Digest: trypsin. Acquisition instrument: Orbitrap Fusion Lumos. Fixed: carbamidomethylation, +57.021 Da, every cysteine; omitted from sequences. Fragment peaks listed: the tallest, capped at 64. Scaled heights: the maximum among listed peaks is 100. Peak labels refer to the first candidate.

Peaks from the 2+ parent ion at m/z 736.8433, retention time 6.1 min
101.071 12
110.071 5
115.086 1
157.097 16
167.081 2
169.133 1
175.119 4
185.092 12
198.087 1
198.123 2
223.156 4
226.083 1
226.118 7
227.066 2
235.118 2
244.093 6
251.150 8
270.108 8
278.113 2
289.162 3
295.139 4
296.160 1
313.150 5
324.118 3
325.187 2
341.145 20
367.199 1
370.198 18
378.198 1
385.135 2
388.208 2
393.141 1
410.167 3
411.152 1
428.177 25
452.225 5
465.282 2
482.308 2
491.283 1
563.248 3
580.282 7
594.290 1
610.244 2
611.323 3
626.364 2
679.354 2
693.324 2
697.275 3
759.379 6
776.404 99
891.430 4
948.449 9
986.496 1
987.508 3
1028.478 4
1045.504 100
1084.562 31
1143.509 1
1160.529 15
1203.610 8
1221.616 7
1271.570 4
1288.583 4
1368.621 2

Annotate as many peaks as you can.
175.119 is y1, 289.162 is y2, 452.225 is y3, 580.282 is y4, 679.354 is y5, 776.404 is y6, 891.430 is y7, 948.449 is y8, 1045.504 is y9, 1160.529 is y10, 1288.583 is y11, 693.324 is y12(2+), 185.092 is b2, 313.150 is b3, 428.177 is b4, 697.275 is b7, 759.379 is y6-17, 1028.478 is y9-17, 1143.509 is y10-17, 1271.570 is y11-17, 1368.621 is y12-17, 167.081 is b2-18, 295.139 is b3-18, 410.167 is b4-18, 411.152 is b4-17, 157.097 is a2, 198.123 is internal PQ-28, 226.118 is internal PQ, 244.093 is internal QD, 270.108 is internal DPG, 278.113 is internal YN, 325.187 is internal PVQ, 341.145 is internal PQD, 385.135 is internal DPGD, 594.290 is internal PGDPVQ, 610.244 is internal PQDPGD, 101.071 is imm. Q

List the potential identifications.
SPQDPGDPVQYNR (high, 99%)